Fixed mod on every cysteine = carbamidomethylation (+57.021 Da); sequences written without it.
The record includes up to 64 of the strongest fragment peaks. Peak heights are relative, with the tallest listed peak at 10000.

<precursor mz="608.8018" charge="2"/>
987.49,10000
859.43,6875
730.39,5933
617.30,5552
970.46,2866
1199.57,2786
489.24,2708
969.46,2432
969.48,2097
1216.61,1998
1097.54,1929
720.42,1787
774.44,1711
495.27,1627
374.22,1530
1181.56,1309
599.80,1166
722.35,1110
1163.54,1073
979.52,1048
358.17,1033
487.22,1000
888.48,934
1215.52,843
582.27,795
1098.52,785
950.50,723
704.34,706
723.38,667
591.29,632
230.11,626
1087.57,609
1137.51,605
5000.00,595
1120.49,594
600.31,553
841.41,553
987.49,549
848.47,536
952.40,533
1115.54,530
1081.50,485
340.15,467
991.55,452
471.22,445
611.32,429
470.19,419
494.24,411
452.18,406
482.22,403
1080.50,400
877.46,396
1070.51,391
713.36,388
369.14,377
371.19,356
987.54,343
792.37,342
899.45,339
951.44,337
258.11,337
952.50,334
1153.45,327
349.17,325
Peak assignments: y4 at 495.27, y6 at 723.38, y8 at 950.50, y9 at 1087.57, b4 at 494.24, b6 at 722.35, b9 at 1070.51, b6-H2O at 704.34, parent-H2O(2+) at 599.80, parent at 1216.61
Best hit: EHNLLDPHNK, probability 0.90
PTMs: none | Molecular formula: C52H81N17O17 | Measured neutral mass: 1215.589 Da

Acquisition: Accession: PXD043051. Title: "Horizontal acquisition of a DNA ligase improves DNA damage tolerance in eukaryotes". This one is from Adineta vaga. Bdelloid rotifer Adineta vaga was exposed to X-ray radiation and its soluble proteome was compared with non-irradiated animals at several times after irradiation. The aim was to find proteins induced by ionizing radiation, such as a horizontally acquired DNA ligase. Sample details: material: whole animal soluble protein extract. Protease: trypsin. The data come from timsTOF Pro.